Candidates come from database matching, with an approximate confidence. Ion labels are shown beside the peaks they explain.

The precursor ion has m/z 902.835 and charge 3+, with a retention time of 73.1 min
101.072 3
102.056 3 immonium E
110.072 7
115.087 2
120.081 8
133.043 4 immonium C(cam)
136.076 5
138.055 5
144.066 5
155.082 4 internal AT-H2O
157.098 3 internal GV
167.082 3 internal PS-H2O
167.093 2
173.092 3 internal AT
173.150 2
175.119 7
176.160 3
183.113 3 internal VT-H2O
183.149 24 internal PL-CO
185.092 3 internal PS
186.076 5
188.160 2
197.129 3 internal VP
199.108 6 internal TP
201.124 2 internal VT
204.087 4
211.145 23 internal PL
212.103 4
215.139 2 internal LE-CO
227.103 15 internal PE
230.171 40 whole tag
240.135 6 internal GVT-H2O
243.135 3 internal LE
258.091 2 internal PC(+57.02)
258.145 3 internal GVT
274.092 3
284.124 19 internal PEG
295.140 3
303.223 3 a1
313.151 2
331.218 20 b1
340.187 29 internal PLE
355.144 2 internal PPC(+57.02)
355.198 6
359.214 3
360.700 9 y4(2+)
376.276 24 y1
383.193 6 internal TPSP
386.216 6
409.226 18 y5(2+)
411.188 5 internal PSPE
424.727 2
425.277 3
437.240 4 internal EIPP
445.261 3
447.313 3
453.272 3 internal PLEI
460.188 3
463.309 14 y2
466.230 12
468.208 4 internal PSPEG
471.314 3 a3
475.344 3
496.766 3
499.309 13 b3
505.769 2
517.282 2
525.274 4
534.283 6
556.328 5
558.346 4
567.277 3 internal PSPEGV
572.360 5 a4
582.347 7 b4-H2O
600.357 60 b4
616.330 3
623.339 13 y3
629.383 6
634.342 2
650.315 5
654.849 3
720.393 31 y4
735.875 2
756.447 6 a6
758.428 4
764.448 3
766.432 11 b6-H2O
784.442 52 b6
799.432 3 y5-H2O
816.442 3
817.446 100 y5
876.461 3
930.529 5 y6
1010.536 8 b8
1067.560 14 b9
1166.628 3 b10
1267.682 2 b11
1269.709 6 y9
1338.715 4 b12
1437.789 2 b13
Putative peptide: (+229.16)-TPATPSPEGVTAVPLEIPPC(+57.02)SK(+229.16)
Match confidence: 99%
Modified residues: a TMT 6/10/11-plex tag on the N-terminus, carbamidomethylation on C20 and a TMT 6/10/11-plex tag on K22 | Explained intensity: 79% | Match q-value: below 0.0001 | Protein: Nascent polypeptide-associated complex subunit alpha, muscle-specific form (Naca, P70670) | Location: 992-1013 | Order not fixed by the main ion series: P2-A3, P5-S6, P7-E8, P14-E16

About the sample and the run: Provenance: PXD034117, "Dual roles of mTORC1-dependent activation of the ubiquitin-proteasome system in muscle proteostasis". Sample source (organism): Mus musculus. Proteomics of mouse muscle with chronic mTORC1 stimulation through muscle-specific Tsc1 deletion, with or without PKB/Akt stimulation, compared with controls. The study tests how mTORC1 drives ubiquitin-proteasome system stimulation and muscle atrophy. Experimental condition: material: skeletal muscle. Protease: trypsin. Acquisition instrument: Q Exactive HF.